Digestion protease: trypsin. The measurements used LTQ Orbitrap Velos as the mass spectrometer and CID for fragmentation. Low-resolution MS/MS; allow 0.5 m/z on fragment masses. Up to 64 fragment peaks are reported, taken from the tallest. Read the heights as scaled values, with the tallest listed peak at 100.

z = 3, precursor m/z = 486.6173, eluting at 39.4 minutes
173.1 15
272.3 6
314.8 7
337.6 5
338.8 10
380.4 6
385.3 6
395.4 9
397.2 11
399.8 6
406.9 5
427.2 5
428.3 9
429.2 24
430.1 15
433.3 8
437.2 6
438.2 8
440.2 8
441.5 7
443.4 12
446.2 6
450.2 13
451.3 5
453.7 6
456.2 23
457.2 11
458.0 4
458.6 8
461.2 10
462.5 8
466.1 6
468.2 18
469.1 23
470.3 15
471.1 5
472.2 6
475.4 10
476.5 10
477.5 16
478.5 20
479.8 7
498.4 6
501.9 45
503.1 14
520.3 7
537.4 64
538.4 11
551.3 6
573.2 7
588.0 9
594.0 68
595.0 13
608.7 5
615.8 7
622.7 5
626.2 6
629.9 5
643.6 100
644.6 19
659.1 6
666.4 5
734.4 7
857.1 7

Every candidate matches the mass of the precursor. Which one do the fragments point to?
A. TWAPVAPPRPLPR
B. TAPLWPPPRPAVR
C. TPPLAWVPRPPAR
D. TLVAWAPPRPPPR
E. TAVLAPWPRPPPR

Result: E, TAVLAPWPRPPPR.

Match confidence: secure
Interpreted peaks: 643.6: y11^2 | 594.0: y10^2 or b11^2 | 537.4: y9^2 | 501.9: y8^2 | 456.2: b5 | 173.1: b2 | 428.3: a5 | 385.3: b4